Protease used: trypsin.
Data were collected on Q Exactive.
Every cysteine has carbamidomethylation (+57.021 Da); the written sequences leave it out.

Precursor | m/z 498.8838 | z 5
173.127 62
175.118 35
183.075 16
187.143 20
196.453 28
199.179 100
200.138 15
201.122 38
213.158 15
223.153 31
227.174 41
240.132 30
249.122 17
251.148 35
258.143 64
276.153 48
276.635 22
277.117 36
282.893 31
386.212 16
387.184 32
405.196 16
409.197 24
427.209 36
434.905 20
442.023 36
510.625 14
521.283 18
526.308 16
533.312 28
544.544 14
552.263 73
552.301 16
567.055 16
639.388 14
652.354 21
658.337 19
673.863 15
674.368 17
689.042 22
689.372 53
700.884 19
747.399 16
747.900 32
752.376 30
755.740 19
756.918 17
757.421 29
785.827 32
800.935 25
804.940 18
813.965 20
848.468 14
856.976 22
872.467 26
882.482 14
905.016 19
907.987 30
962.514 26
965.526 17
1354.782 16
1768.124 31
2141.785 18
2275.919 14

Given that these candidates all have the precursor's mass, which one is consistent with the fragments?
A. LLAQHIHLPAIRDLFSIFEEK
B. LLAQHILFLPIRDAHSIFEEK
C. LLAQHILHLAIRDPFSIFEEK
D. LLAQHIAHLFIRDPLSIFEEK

D
How many b and y ions does each candidate match? 8 for A, 8 for B, 8 for C and 12 for D.

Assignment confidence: high
Peak assignments: 276.153 -> y2; 405.196 -> y3; 552.263 -> y4; 276.635 -> y4^2+; 752.376 -> y6; 962.514 -> y8; 673.863 -> y11^2+; 747.399 -> y12^2+; 872.467 -> y14^2+; 907.987 -> y15^2+; 689.042 -> y17^3+; 227.174 -> b2; 258.143 -> y2-H2O; 387.184 -> y3-H2O; 199.179 -> a2; 674.368 -> y11^2+ 13C; 689.372 -> y17^3+ 13C